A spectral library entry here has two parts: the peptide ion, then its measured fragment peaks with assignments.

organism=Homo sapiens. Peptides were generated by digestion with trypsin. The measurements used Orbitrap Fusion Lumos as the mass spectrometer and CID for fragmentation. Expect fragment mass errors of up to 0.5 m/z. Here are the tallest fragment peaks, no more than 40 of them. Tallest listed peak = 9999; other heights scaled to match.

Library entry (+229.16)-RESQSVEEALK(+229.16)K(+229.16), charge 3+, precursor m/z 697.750
376.4,949 y1; 459.5,2646; 523.8,1968 b7(2+) or y5(2+);
524.6,833; 588.1,816 b8(2+); 623.6,1194 b9(2+);
640.0,652; 645.6,1196; 646.5,719;
664.3,456; 666.0,922; 677.4,471;
678.1,1205; 680.2,402 b10(2+); 682.5,432;
684.3,495; 686.1,905; 686.9,491;
688.6,621; 689.3,881; 692.2,7817 precursor-H2O(3+);
733.6,546 y2; 789.2,994 y10(2+); 844.8,694 y11-H2O(2+);
853.7,1380 y11(2+); 859.0,1888 b11(2+); 867.6,631;
917.7,453 y4; 931.8,2032; 958.8,1637;
959.6,1579; 960.7,1101; 967.4,4296;
968.2,9999; 969.3,7026; 970.2,704;
1045.6,711 b7; 1046.7,580; 1174.6,901 b8;
1175.7,695
Estimated probability: 0.99

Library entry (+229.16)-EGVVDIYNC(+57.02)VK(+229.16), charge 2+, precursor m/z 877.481
376.3,2145 y1; 492.3,5590; 515.4,4223 b3;
614.4,2595 b4; 635.6,1998; 729.5,9999 b5;
730.4,2108 b5 isotope; 742.5,2097; 749.5,2468 y4;
763.1,3466; 764.5,4543; 824.1,2073;
833.6,2849; 837.1,2175; 842.0,3711;
842.7,2108; 845.6,3776; 850.9,3029;
853.2,3874; 855.2,2480; 859.5,4733;
861.6,4294; 862.4,3291; 863.5,2066;
865.9,2477; 868.6,7792 precursor-H2O(2+); 912.6,4218 y5;
965.6,2285; 1005.6,2120 b7; 1025.6,9223 y6;
1140.6,5829 y7; 1239.6,3274 y8; 1262.7,7416;
1378.6,2834 b10; 1395.8,2629 y10; 1524.8,2239;
1596.8,4697; 1597.8,3794; 1598.8,1991;
1599.9,3769
Estimated probability: 0.99

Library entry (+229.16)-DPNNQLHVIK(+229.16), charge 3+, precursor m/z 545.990
230.2,1047; 344.3,1010; 345.2,2015 b1;
363.3,2546 y4(2+); 376.3,2754 y1; 399.7,1097 b5(2+);
420.0,712 y5(2+); 455.7,1196; 456.4,881 b6(2+);
489.4,7958 y2; 502.4,724; 506.4,726;
510.9,2055; 515.0,1531; 516.3,1229;
518.3,1283; 524.9,9999 b7(2+); 528.4,1036 a3;
531.5,1341; 534.3,1481; 537.1,2279;
540.2,4460 precursor-H2O(3+); 560.4,743; 574.4,5122 b8(2+);
588.5,4089 y3; 607.4,782; 620.5,880;
630.9,1775 b9(2+); 642.9,809; 646.4,3325 y9(2+);
725.5,2396 y4; 739.7,1038; 740.7,920;
748.5,1111; 798.4,1501 b5; 911.5,3020 b6;
933.6,960; 934.5,845; 935.6,1020;
936.7,837
Estimated probability: 0.99

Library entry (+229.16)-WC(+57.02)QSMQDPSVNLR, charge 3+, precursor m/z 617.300
343.3,3508 y6(2+); 375.3,3271; 376.4,2307;
387.3,1450; 396.2,1114; 452.8,2834;
461.9,1361 b5(2+); 464.7,1643 y8(2+); 488.4,2145;
504.2,1235; 525.7,1421 b6(2+); 552.7,906;
573.4,1128; 574.4,2602; 576.4,1424 b2;
583.4,4904 b7(2+); 588.4,1165 y5; 589.5,1651;
597.3,1391; 599.5,9999; 600.4,3608;
601.4,987; 603.0,1086; 605.6,2452;
606.7,1058; 607.7,933; 608.5,5073;
611.4,1422 precursor-H2O(3+); 685.5,6205 y6; 686.5,1240 y6 isotope;
704.4,854 b3; 716.0,1782 b10-H2O(2+); 773.5,1133;
791.4,1971 b4; 800.4,4279 y7; 801.6,961 y7 isotope;
838.3,964; 922.4,2578 b5; 928.5,2514 y8;
1165.6,1388 b7
Estimated probability: 0.99

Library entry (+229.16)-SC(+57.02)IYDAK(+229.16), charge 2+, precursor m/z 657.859
376.3,945 y1; 447.4,6669 y2; 477.3,588 b2;
479.9,1363; 536.8,597; 552.7,622;
562.4,1488 y3; 589.1,1073; 590.4,1039 b3;
603.6,674; 608.5,711; 611.6,1341;
612.4,612; 622.1,2536; 630.6,617;
634.9,756; 636.3,1307; 637.2,1067;
638.2,620; 639.6,646; 640.5,595;
642.6,1402; 646.0,2020; 647.0,2844;
648.9,3493 precursor-H2O(2+); 651.9,9999; 652.8,639;
725.5,1165 y4; 838.6,609 y5; 868.5,7958 b5;
869.4,649 b5 isotope; 907.2,1610; 908.0,1498;
909.1,1188; 998.6,879 y6; 1085.6,810;
1156.6,871; 1157.6,1892; 1158.6,1078;
1160.7,879
Estimated probability: 0.99

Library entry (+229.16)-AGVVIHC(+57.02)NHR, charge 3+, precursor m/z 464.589
175.4,1439 y1; 248.5,1208; 345.5,3357;
353.8,1582; 362.5,8774 y5(2+); 404.1,3806 b6(2+);
415.1,1865; 419.1,2534 y6(2+); 420.8,6908;
426.5,2077 y3; 432.3,1870; 444.9,2478;
450.5,1134; 453.2,1500; 457.5,2854 b3;
458.8,1592; 484.1,1514 b7(2+); 498.3,1097;
504.3,7763; 536.7,2195; 541.1,1609 b8(2+);
556.5,9403 b4; 557.5,1462 b4 isotope; 561.8,2481;
567.3,1631; 586.4,9999 y4; 587.5,2239 y4 isotope;
595.6,4597; 596.4,1363; 609.4,3654 b9(2+);
610.1,2439; 617.8,1473; 618.6,1927;
619.6,1198; 630.3,3005; 631.0,1538;
669.5,9828 b5; 670.5,1974 b5 isotope; 723.4,5483 y5;
724.3,1239 y5 isotope
Estimated probability: 0.99